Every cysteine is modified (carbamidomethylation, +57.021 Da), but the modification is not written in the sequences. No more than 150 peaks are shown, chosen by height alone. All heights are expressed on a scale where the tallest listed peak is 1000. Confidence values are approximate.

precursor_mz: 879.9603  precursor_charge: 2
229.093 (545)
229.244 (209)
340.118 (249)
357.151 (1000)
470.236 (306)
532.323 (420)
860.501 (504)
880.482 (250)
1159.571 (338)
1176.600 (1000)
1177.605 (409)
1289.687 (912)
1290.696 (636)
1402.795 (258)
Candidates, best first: {"NNQIINSDINTPFLR": "90%"}
Modifications: none
Chemical formula: C76H123N23O25
Calculated monoisotopic mass: 1757.9060 Da
Mass error: +0.0 ppm
Share of listed intensity explained: 86%
Bonds covered: 6 of 14
Fragment ions: 229.09 is b2+, 357.15 is b3+, 470.24 is b4+, 532.32 is y4+, 860.50 is y7+, 1159.57 is y10-NH3+, 1176.60 is y10+, 1177.61 is y10+ isotope, 1289.69 is y11+, 1290.70 is y11+ isotope

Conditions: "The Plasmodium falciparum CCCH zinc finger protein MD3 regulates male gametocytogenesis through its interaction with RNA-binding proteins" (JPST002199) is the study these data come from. Digestion: trypsin. Fragmentation technique: HCD.